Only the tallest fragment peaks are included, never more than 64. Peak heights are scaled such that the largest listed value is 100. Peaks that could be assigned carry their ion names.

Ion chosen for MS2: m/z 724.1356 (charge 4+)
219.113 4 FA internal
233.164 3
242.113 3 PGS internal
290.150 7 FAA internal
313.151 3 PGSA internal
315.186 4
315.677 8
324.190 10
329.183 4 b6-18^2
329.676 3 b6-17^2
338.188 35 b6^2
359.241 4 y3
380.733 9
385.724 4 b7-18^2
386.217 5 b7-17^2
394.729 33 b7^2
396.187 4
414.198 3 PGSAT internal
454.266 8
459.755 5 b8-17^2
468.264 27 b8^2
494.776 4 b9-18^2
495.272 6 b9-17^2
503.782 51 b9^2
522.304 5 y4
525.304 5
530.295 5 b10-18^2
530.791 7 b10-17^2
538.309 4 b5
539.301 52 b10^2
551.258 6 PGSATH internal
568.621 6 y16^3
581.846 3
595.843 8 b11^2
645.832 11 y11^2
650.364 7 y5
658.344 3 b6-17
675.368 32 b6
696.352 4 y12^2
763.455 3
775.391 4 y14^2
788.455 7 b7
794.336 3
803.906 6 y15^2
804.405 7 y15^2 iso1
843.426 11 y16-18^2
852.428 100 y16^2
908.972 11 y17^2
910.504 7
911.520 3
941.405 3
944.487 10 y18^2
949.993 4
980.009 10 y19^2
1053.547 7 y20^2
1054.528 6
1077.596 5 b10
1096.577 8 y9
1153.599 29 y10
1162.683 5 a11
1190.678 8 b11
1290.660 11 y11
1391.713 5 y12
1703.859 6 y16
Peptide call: QVRPGHLFAALPGSATHGGEFIQYALR, near certain
Elemental formula: C132H201N39O35
Monoisotopic mass: 2892.5147 Da
Error: -0.5 ppm
Backbone bonds with an ion: 16 of 26
Precursor neutral mass: 2892.513 Da

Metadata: The specimen is from Paracoccus denitrificans SD1. Experimental condition: material: cells. Cleaved with trypsin. How were the spectra acquired? On Orbitrap Exploris 480, using HCD.